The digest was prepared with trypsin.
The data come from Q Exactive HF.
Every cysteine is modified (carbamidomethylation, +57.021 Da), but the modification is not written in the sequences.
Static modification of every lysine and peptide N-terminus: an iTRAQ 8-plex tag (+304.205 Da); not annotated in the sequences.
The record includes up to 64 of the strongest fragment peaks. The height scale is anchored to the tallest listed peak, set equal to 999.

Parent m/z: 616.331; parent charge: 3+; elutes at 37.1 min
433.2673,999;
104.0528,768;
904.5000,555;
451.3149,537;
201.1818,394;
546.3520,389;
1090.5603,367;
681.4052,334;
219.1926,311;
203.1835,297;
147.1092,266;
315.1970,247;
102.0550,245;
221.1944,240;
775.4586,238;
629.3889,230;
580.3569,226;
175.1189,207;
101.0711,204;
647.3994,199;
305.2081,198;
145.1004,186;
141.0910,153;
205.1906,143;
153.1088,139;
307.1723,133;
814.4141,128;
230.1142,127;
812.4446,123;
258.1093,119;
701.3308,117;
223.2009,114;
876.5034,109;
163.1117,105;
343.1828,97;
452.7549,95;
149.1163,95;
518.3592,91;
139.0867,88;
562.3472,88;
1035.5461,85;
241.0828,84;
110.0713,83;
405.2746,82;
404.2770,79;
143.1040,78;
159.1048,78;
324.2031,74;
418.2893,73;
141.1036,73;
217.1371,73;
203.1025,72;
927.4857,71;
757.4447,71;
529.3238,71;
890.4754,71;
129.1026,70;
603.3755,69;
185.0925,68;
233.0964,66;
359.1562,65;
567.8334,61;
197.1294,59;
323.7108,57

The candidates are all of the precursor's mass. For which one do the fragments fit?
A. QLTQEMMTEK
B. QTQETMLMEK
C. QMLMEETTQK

A
The number of matched b and y ions is 10 for A, 3 for B and 2 for C.

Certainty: high, 99%
Interpreted peaks:
- 451.3149: y1
- 580.3569: y2
- 681.4052: y3
- 812.4446: y4
- 433.2673: b1
- 546.3520: b2
- 647.3994: b3
- 775.4586: b4
- 904.5000: b5
- 1035.5461: b6
- 562.3472: y2-18
- 529.3238: b2-17
- 629.3889: b3-18
- 757.4447: b4-18
- 405.2746: a1
- 518.3592: a2
- 876.5034: a5
- 230.1142: internal TQ
- 233.0964: internal MT
- 258.1093: internal QE
- 359.1562: internal TQE
- 101.0711: imm. Q
- 102.0550: imm. E
- 104.0528: imm. M